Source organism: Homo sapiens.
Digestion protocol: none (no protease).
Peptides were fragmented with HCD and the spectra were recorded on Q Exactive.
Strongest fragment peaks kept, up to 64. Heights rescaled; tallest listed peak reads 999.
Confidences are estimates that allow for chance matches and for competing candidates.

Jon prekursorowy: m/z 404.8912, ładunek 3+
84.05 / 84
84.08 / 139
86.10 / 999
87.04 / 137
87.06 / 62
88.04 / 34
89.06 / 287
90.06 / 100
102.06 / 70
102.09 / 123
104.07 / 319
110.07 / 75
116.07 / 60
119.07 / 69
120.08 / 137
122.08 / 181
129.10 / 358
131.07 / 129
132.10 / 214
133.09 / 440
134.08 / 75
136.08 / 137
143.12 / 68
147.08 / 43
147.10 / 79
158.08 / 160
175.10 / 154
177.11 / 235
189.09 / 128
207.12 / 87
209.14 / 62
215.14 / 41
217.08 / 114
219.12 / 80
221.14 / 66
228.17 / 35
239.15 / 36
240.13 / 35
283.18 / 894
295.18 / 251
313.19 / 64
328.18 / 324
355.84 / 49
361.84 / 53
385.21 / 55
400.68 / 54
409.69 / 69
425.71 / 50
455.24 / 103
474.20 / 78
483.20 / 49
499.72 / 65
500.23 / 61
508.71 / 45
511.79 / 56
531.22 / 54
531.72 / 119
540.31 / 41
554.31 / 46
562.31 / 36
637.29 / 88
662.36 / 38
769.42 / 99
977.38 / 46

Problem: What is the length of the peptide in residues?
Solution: 11 residues.

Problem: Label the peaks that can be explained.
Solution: E-18 immonium 84.05, K-17 immonium 84.08, L/I immonium 86.10, D immonium 88.04, y1 90.06, E immonium 102.06, a2 189.09, b2 217.08, y6-17(2+) 328.18, y7(2+) 385.21, b8(2+) 455.24, b9(2+) 511.79, y10-18(2+) 554.31, b10(2+) 562.31, y7 769.42

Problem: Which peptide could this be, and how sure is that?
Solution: SEVKPPRDITA
Chance of being right: 0.95

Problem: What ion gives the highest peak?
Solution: The signal at m/z 86.10 is annotated L/I immonium: the immonium ion of leucine or isoleucine.

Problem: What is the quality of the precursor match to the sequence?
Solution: The mass error is +0.6 ppm, as the calculated m/z is 404.8909.

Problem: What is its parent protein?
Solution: Lysine-specific histone demethylase 1A (KDM1A, O60341), residues 466 to 476.